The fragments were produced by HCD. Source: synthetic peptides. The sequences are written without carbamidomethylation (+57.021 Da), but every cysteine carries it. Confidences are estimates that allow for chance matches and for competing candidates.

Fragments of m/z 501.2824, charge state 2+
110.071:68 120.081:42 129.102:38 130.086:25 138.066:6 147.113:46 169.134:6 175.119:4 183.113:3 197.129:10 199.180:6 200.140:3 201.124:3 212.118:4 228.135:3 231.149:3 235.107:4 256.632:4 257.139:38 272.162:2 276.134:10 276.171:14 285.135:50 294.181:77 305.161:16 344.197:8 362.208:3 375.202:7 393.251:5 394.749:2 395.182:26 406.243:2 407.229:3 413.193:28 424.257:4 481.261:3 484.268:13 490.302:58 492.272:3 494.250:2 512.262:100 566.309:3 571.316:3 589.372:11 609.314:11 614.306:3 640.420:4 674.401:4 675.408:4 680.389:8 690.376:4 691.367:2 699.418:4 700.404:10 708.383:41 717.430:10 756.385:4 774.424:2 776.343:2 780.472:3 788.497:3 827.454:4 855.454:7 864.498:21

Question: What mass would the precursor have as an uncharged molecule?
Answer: (m/z − 1.00728) × 2 = 1000.550 Da.

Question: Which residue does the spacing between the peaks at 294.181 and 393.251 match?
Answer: Observed 99.070, residue mass 99.068, matched to valine (V).

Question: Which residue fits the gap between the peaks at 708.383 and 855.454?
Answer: The difference is 147.071, which corresponds to phenylalanine (F), residue mass 147.068.

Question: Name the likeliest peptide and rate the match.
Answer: HFQVPVFK
Estimated confidence: 0.99

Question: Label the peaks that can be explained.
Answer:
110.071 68 immonium H
120.081 42 immonium F
129.102 38 y1-H2O
130.086 25 y1-NH3
138.066 6 ?
147.113 46 y1
169.134 6 int. VP-CO
175.119 4 ?
183.113 3 ?
197.129 10 int. VP
199.180 6 ?
200.140 3 int. QV-CO
201.124 3 ?
212.118 4 ?
228.135 3 int. QV
231.149 3 ?
235.107 4 ?
256.632 4 b4++
257.139 38 a2
272.162 2 ?
276.134 10 int. FQ
276.171 14 y2-H2O
285.135 50 b2
294.181 77 y2
305.161 16 b5++
344.197 8 int. PVF
362.208 3 ?
375.202 7 int. FQV
393.251 5 y3
394.749 2 ?
395.182 26 b3-H2O
406.243 2 ?
407.229 3 ?
413.193 28 b3
424.257 4 int. QVPV
481.261 3 ?
484.268 13 a4
490.302 58 y4
492.272 3 prec-H2O++
494.250 2 b4-H2O
512.262 100 b4
566.309 3 ?
571.316 3 ?
589.372 11 y5
609.314 11 b5
614.306 3 ?
640.420 4 ?
674.401 4 ?
675.408 4 ?
680.389 8 a6
690.376 4 b6-H2O
691.367 2 ?
699.418 4 ?
700.404 10 y6-NH3
708.383 41 b6
717.430 10 y6
756.385 4 ?
774.424 2 ?
776.343 2 ?
780.472 3 ?
788.497 3 ?
827.454 4 a7
855.454 7 b7
864.498 21 y7

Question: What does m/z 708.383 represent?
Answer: At m/z 708.383: b6, corresponding to the first 6 residues (HFQVPV), charge 1+.